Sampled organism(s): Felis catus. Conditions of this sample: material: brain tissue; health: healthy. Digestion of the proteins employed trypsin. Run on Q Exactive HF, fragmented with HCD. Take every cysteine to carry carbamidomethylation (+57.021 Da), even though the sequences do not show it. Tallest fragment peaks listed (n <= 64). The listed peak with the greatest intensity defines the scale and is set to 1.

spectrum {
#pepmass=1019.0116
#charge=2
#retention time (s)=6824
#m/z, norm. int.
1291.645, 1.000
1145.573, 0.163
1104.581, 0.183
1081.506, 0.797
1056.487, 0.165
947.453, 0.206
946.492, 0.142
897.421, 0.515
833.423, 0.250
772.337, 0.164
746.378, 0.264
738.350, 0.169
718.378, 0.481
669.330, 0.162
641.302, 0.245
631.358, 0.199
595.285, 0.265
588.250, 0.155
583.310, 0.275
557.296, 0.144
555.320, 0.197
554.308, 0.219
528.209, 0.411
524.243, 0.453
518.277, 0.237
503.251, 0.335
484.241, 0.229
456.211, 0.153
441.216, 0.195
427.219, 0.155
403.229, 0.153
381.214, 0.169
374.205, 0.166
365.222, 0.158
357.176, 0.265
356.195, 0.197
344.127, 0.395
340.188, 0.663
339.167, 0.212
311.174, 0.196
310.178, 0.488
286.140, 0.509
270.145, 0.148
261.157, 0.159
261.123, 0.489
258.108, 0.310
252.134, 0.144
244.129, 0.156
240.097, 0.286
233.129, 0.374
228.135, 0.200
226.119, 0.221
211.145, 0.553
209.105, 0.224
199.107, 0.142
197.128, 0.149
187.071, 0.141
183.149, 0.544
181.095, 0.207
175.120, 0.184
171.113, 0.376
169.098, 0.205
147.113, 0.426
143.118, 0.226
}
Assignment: YPLESGVPLPSPMDLMYK [99%]
Calculated monoisotopic mass: 2035.9999 Da; Precursor error: +4.3 ppm; Explained intensity: 49%; Bonds covered: 11 of 17; From protein: 1-phosphatidylinositol 4,5-bisphosphate phosphodiesterase (PLCB1, A0ABI7X739); Residues: 444-461; Measured neutral mass: 2036.009 Da; Order not shown by the fragments: Y1-P2, S5-V7, P8-L9, P10-S11, P12-M13
Fragment assignments: 1291.645 = y11, 1081.506 = y9, 340.188 = PLE internal, 897.421 = y7, 261.123 = b2, 310.178 = y2, 718.378 = a7, 147.113 = y1, 528.209 = PSPMD internal, 344.127 = PMD internal, 233.129 = a2, 503.251 = b4, 583.310 = PLESGV internal, 746.378 = b7, 484.241 = PLESG internal, 226.119 = SGV-H2O internal, 554.308 = y4, 356.195 = b3-H2O, 441.216 = y3, 374.205 = b3, 669.330 = y5, 244.129 = SGV internal, 588.250 = PMDLM internal, 427.219 = PLES internal